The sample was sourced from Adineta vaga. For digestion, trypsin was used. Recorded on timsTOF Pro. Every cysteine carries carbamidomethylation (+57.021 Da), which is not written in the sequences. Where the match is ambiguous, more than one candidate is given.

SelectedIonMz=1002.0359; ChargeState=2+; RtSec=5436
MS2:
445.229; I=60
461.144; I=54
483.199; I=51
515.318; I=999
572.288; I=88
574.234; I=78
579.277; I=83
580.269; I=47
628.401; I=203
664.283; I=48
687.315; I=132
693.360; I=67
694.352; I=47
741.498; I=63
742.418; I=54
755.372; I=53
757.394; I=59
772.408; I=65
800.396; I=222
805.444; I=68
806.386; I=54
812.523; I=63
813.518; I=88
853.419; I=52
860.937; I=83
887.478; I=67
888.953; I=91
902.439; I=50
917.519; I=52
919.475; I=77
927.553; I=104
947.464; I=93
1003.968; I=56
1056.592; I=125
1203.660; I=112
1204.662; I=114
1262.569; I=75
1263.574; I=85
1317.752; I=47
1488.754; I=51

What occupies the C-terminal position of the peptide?
Lysine (K)

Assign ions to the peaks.
461.144 -> internal GCQD; 515.318 -> y5; 572.288 -> b5; 628.401 -> y6; 687.315 -> b6; 800.396 -> b7; 812.523 -> y8; 888.953 -> y16²⁺; 919.475 -> a8; 927.553 -> y9; 947.464 -> b8; 1056.592 -> y10; 1203.660 -> y11; 1204.662 -> y11 13C; 1262.569 -> b11; 1263.574 -> b11 13C; 1488.754 -> b13

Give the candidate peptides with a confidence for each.
LLGCQDLFEDALLPAVTK 99%